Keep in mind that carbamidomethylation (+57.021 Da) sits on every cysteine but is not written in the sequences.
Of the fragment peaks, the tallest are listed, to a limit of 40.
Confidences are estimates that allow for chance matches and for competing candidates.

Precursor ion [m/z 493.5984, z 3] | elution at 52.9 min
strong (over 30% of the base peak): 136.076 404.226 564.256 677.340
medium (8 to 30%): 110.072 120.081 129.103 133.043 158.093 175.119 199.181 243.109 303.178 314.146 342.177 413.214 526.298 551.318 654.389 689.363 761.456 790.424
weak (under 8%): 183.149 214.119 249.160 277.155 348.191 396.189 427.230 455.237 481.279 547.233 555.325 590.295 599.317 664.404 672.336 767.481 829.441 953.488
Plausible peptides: {"VNQAIYLLCTGAR": 0.99}
Calculated mass: 1477.7711 Da
Intensity explained: 76%
Bonds covered: 10 of 12
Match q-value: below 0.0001
Protein match: Putative 40s ribosomal protein S5 (G4V605)
Protein positions: 137-149
Precursor neutral mass: 1477.773 Da
Stretches of unproven order: V1-N2, G11-A12
Ions assigned: immonium C(cam) (133.043), immonium Y (136.076), y1-NH3 (158.093), y1 (175.119), b2 (214.119), NQ internal (243.109), IY-CO internal (249.160), IY internal (277.155), y3 (303.178), NQA internal (314.146), b3 (342.177), AIY internal (348.191), b4-NH3 (396.189), y4 (404.226), b4 (413.214), NQAI internal (427.230), b5 (526.298), y5-NH3 (547.233), y5 (564.256), b6-NH3 (672.336), y6 (677.340), b6 (689.363), y7 (790.424), y8 (953.488)

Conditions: The sample comes from Schistosoma mansoni. The sample: material: esophageal fragment; time: adult, 45 days after mouse infection. Protein digestion was performed with trypsin.